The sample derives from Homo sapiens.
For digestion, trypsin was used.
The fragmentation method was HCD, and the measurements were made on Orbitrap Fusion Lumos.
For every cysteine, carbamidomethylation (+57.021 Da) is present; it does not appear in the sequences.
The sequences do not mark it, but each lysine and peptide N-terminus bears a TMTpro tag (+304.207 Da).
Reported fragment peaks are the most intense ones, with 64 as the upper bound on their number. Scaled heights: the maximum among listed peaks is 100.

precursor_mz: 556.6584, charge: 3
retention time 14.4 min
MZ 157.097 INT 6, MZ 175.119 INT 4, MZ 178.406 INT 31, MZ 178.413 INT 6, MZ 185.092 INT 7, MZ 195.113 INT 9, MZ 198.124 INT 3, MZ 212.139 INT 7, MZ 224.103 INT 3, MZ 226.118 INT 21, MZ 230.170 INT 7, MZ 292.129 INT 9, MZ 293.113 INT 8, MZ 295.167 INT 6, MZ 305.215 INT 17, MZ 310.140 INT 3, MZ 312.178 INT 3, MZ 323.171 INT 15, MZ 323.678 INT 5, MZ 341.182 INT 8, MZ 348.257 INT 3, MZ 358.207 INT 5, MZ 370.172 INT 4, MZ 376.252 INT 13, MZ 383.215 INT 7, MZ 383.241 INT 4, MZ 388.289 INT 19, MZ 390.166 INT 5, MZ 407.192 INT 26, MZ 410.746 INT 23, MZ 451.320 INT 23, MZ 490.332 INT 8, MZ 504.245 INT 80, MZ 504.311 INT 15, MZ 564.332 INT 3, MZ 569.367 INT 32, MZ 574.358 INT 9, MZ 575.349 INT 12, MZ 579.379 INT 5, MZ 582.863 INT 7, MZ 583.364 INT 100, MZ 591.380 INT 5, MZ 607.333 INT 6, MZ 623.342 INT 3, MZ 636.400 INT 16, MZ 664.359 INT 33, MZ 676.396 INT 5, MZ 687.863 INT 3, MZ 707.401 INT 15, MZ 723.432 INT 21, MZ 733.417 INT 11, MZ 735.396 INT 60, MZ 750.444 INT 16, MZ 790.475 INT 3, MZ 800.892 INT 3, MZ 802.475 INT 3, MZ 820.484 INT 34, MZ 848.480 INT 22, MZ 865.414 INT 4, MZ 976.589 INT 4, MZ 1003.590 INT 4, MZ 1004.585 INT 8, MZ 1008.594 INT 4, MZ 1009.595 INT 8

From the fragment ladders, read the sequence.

Precursor (3+) at m/z 556.6584: neutral mass 1666.953 Da.

y series (read from the C-terminus; start 19.018, water plus a proton):
y1 451.320: +432.302 = K(+304.21)
y2 579.379: +128.059 = Q
y3 636.400: +57.021 = G
y4 723.432: +87.032 = S
y5 820.484: +97.052 = P
Interval from the last y ion to the full peptide (MH+): 847.48 = residues not identified by this step

b series from the N-terminal end, starting value H+ (1.007):
b 607.333: +606.326 = residues not identified by this step
b 664.359: +57.026 = G
b 735.396: +71.037 = A
b 848.480: +113.084 = L/I

So far the sequence reads [606.326 Da]GALPSGQK, with masses in place of the unread parts. Leu and Ile weigh the same, so both are written L.

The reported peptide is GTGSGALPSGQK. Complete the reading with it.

606.326 = [TMTpro]-GTGS (calculated 606.330)
The whole peptide comes to 1666.950 Da, against 1666.953 measured.

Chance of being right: 99%
Annotated peaks: 305.215 -> cleaved tag; 370.172 -> internal PSGQ; 410.746 -> y5 2+; 451.320 -> y1; 579.379 -> y2; 607.333 -> b4; 636.400 -> y3; 664.359 -> b5; 707.401 -> a6; 723.432 -> y4; 735.396 -> b6; 802.475 -> y5-H2O; 820.484 -> y5; 848.480 -> b7